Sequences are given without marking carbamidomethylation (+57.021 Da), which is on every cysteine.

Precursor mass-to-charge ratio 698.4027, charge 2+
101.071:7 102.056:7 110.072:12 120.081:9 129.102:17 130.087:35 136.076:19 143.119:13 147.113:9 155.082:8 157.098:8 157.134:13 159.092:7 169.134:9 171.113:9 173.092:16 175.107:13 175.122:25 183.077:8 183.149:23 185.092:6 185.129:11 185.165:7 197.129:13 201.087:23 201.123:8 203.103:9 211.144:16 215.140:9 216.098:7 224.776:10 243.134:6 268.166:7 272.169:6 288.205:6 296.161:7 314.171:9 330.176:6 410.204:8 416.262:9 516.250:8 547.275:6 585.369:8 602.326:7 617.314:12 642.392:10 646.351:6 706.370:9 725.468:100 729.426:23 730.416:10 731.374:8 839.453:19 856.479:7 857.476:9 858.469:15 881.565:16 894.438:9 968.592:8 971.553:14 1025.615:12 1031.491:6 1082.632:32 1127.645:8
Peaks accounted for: y1 +R (175.122), y2 +L (288.205), y4 +GA (416.262), y7 +PVL (725.468), y9 +GV (881.565), y10 +S (968.592), y11 +G (1025.615), y12 +G (1082.632), b2 +EA (201.087), b3 +L (314.171), b2-H2O (183.077), b3-H2O (296.161), b5-H2O (410.204), a1 (102.056), a2 (173.092)
Likeliest peptide: EALGGSGVPVLGALR
Est. probability: 0.99
Lower-ranked matches: none
Molecular formula: C61H106N18O19 | Share of listed intensity explained: 35% | Backbone bonds with an ion: 9 of 14 | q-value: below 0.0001 | Precursor neutral mass: 1394.791 Da

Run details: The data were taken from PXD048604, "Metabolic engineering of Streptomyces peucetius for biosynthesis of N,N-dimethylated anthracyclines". Source organism: Streptomyces peucetius subsp. caesius. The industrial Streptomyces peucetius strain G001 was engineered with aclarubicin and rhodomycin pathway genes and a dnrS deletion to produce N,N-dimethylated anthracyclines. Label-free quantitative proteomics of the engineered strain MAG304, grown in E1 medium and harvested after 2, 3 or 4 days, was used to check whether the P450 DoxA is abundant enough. Digestion of the proteins employed trypsin. The measurements used Q Exactive HF as the mass spectrometer and HCD for fragmentation.